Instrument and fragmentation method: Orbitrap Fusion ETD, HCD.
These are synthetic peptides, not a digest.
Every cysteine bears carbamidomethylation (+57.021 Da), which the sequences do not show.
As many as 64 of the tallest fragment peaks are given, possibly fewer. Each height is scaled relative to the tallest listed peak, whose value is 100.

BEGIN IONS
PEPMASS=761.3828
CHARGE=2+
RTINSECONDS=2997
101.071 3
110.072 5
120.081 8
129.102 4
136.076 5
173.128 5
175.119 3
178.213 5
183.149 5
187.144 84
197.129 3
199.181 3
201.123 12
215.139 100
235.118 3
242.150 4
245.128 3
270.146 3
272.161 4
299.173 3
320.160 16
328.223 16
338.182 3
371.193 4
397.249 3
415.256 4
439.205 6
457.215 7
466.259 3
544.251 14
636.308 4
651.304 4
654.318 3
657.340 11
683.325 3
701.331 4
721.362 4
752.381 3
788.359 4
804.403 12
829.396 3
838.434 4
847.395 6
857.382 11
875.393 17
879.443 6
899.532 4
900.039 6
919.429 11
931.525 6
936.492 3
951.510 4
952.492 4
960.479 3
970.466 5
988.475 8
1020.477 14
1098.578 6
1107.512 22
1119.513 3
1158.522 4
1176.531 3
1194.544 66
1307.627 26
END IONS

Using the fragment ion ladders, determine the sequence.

Precursor record: m/z 761.3828 | charge 2+ | neutral mass 1520.751 Da.

y-ion series, C-terminus onward, starting at 19.018 (water plus a proton):
y 320.160: +301.142 = a gap that this step does not resolve
y 457.215: +137.055 = H
y 544.251: +87.036 = S
y 657.340: +113.089 = L/I
y 804.403: +147.063 = F
y 919.429: +115.026 = D
y 1020.477: +101.048 = T
y 1107.512: +87.035 = S
y 1194.544: +87.032 = S
y 1307.627: +113.083 = L/I
The whole peptide (MH+) lies 214.13 above the last y ion, matching a gap, perhaps L/I + T

Beginning at a proton (1.007), read the b ions from the N-terminus:
b2 215.139: +214.132 = a gap, perhaps L/I + T
b3 328.223: +113.084 = L/I
b4 415.256: +87.033 = S

From these steps alone: [214.132 Da]LSSTDFLSH[301.142 Da]. L = Leu or Ile.

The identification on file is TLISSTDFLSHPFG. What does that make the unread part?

- TL: calculated 214.132, observed 214.132
- PFG: calculated 301.143, observed 301.142
Whole peptide: calculated 1520.751 Da, measured 1520.751.

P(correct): 99%
Peak annotations:
110.072 H immonium
120.081 F immonium
173.128 int. IS-CO
187.144 a2
197.129 b2-H2O
201.123 int. IS
215.139 b2
235.118 int. HP
245.128 int. PF
320.160 y3
328.223 b3
338.182 int. LSH
397.249 b4-H2O
415.256 b4
439.205 y4-H2O
457.215 y4
544.251 y5
654.318 y12++
657.340 y6
752.381 precursor-H2O++
804.403 y7
919.429 y8
1020.477 y9
1107.512 y10
1176.531 y11-H2O
1194.544 y11
1307.627 y12